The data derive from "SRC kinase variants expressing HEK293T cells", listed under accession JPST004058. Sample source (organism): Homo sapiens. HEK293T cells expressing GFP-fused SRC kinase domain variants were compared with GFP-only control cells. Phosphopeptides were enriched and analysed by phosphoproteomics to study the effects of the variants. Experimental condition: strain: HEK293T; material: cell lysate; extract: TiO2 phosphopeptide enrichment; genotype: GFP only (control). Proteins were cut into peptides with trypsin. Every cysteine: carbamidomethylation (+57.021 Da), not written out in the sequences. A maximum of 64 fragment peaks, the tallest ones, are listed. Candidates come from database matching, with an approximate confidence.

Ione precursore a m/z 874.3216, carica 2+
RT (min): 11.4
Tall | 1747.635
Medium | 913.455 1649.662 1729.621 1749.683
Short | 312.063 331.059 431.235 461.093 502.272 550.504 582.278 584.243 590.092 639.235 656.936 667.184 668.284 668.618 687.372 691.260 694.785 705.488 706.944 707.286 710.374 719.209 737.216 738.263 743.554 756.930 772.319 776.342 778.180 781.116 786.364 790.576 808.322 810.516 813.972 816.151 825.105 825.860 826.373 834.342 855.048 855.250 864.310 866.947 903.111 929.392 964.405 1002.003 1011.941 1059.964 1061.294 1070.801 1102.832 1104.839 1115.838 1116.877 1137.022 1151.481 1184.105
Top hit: NEGS(+79.97)ES(+79.97)APEGQAQQR (prob. 0.90)
Modified residues: phosphorylation on S4 and phosphorylation on S6 | Chemical formula: C61H100N22O34P2 | Calculated monoisotopic mass: 1746.6248 Da | Bonds covered: 4 of 14 | From protein: Y-box-binding protein 1 (YBX1, P67809) | Order not shown by the fragments: N1-E5, S6-A7, P8-Q11, Q13-R15
Peak labels: 431.235 -> y3+, 502.272 -> y4+, 737.216 -> b7-H3PO4+, 913.455 -> y8+, 1151.481 -> y10+, 1747.635 -> parent+